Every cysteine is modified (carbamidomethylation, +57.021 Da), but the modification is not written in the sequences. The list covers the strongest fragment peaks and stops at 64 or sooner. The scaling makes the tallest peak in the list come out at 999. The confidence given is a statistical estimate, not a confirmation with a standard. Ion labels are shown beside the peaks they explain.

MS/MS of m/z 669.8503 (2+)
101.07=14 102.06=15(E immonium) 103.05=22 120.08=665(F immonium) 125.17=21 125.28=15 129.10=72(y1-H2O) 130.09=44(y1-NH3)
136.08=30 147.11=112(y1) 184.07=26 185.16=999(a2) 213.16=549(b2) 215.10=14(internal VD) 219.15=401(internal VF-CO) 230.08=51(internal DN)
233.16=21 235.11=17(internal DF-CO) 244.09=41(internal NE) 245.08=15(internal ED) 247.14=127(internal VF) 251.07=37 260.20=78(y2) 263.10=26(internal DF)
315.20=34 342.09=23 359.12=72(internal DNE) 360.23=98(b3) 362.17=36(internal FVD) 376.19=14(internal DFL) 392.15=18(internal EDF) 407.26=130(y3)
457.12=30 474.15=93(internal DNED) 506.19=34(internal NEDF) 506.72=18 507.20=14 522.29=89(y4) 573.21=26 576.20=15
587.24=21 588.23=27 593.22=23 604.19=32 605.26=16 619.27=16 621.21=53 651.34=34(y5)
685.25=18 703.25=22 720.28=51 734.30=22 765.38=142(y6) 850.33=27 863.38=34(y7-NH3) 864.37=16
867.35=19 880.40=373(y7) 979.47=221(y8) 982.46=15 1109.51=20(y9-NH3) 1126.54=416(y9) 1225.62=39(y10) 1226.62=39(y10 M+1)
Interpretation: IVFVDNEDFLK
Certainty: 99%
Mods: none; Monoisotopic mass: 1337.6867 Da; Precursor error: -0.5 ppm; Matched intensity: 88%; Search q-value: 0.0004; From protein: lactoylglutathione lyase (D9Q98_003052, A0A9D4TVW1); Species: Chlorella vulgaris; Measured neutral mass: 1337.686 Da

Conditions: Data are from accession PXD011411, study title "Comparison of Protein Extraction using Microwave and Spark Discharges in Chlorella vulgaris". Sample: Chlorella vulgaris. Recorded for this sample: material: whole cells; treatment: spark discharge; extract: pellet; time: directly processed. Digest: trypsin. Spectra were recorded on Q Exactive using HCD fragmentation.